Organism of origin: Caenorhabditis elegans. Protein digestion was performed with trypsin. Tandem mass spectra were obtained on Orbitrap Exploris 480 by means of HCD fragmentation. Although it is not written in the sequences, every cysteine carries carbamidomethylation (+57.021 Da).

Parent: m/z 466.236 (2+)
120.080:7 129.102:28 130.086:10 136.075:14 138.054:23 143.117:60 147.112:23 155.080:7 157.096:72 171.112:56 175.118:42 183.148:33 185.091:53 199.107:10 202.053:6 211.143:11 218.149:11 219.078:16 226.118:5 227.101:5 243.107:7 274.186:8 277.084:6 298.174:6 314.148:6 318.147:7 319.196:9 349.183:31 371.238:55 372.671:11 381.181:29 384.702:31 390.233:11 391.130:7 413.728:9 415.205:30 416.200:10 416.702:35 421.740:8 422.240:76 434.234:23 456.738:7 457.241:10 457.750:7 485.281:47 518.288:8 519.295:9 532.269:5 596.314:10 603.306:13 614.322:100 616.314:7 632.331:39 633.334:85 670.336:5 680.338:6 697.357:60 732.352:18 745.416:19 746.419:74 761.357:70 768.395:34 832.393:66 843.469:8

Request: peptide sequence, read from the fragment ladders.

A precursor at m/z 466.236 with charge 2+ means a neutral mass of 930.457 Da.

y series, C-terminal residue first, counted from water plus a proton (19.018):
y1 175.118: +156.100 = R
y2 274.186: +99.068 = V
y3 371.238: +97.052 = P
y4 485.281: +114.043 = N
y5 614.322: +129.041 = E
y6 761.357: +147.035 = M(+15.99)
y7 832.393: +71.036 = A
What remains between the final y ion and the whole peptide (MH+)? 99.07 = V

b-ion ladder, read starting at the N-terminus, from a single proton (1.007):
b2 171.112: +170.105 = tentatively A + V, or G + L/I, order unknown
b3 318.147: +147.035 = M(+15.99)

Answer: the peptide is VAM(+15.99)ENPVR, with calculated mass 930.459 Da.

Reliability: secure, 99%
Fragment assignments:
143.117: a2
171.112: b2
175.118: y1
274.186: y2
318.147: b3
349.183: y6-CH4SO^2+
371.238: y3
372.671: y6-NH3^2+
381.181: y6^2+
384.702: y7-CH4SO^2+
416.702: y7^2+
434.234: p-CH4SO^2+
485.281: y4
596.314: y5-H2O
614.322: y5
697.357: y6-CH4SO
761.357: y6
768.395: y7-CH4SO
832.393: y7